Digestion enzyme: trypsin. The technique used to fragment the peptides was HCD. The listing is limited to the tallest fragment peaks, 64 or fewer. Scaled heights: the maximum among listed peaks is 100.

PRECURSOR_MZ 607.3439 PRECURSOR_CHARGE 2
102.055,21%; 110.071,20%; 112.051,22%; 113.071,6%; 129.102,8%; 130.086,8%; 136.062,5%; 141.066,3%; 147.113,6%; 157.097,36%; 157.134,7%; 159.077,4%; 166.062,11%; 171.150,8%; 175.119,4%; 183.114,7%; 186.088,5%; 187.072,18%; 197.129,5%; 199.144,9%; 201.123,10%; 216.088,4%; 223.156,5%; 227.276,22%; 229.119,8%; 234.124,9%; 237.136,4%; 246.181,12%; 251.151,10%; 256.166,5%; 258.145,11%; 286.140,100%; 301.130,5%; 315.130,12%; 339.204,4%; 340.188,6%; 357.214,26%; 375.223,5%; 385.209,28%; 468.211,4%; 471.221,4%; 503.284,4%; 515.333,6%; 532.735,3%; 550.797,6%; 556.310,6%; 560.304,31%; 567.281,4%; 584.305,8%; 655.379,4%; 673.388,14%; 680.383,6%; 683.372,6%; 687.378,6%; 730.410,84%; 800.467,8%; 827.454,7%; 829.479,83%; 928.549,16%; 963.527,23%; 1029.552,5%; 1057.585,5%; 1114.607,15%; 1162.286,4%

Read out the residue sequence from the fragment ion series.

The neutral mass is 1212.673 Da for the 2+ precursor at m/z 607.3439.

y ions, from the C-terminus, starting at water plus a proton (19.018):
y1 147.113: +128.095 = K
y2 246.181: +99.068 = V
y3 375.223: +129.042 = E
y4 503.284: +128.061 = Q
y5 560.304: +57.020 = G
y6 673.388: +113.084 = L/I
y7 730.410: +57.022 = G
y8 829.479: +99.069 = V
y9 928.549: +99.070 = V
y10 1057.585: +129.036 = E
y11 1114.607: +57.022 = G
The whole peptide (MH+) lies 99.07 above the last y ion, matching V

b ions, from the N-terminus, starting at a proton (1.007):
b 157.097: +156.090 = possibly R, or G + V (order not shown)
b 286.140: +129.043 = E
b 385.209: +99.069 = V

The matched peptide is VGEVVGIGQEVK, calculated mass 1212.671 Da. Caveat: nothing in these steps tells L from I.

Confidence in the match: very strong
Annotation:
102.06,Imm-E
129.10,a2
130.09,y1-NH3
147.11,y1
157.10,b2
159.08,int(GE-CO)
171.15,int(VV-CO)
186.09,int(GQ)
187.07,int(GE)
199.14,int(VV)
201.12,int(EV-CO)
229.12,int(EV)
246.18,y2
256.17,int(VVG)
258.15,a3
286.14,b3
315.13,int(GQE)
357.21,y3-H2O
375.22,y3
385.21,b4
503.28,y4
560.30,y5
655.38,y6-H2O
673.39,y6
730.41,y7
829.48,y8
928.55,y9
1057.59,y10
1114.61,y11